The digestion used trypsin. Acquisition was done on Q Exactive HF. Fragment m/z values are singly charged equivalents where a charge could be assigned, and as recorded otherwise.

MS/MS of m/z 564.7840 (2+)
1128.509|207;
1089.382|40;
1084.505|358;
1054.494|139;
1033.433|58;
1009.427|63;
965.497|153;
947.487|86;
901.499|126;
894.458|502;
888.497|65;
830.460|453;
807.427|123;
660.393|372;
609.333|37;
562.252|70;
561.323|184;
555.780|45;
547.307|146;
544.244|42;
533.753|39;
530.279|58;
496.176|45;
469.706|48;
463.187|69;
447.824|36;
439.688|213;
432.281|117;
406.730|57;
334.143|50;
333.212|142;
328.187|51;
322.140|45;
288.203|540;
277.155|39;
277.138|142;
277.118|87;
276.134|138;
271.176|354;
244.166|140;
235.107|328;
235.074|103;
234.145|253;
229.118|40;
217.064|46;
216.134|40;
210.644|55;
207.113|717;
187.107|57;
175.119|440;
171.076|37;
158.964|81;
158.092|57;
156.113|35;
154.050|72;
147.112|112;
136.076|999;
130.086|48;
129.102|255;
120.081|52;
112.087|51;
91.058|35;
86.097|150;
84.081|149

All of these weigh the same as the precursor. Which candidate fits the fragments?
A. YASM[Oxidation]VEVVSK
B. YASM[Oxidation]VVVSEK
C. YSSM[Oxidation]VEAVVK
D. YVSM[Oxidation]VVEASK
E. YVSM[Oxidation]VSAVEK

A, that is, YASM[Oxidation]VEVVSK.

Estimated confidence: 99%
Assigned peaks:
- y(1), 147.112
- y(2), 234.145
- y(3), 333.212
- y(4), 432.281
- y(5), 561.323
- y(6), 660.393
- y(7), 807.427
- y(8), 894.458
- y(9), 965.497
- b(2), 235.107
- b(3), 322.140
- y(1)-H2O, 129.102
- y(1)-NH3, 130.086
- y(2)-H2O, 216.134
- y(8)-CH4SO, 830.460
- y(9)-CH4SO, 901.499
- y(9)-H2O, 947.487
- a(2), 207.113
- precursor-H2O²⁺, 555.780
- internal VS, 187.107
- internal SM[Oxidation]-H2O, 217.064
- internal VE, 229.118
- internal SM[Oxidation], 235.074
- internal VEV, 328.187
- internal SM[Oxidation]V, 334.143
- internal SM[Oxidation]VE, 463.187
- imm(K-NH3), 84.081
- imm(Y), 136.076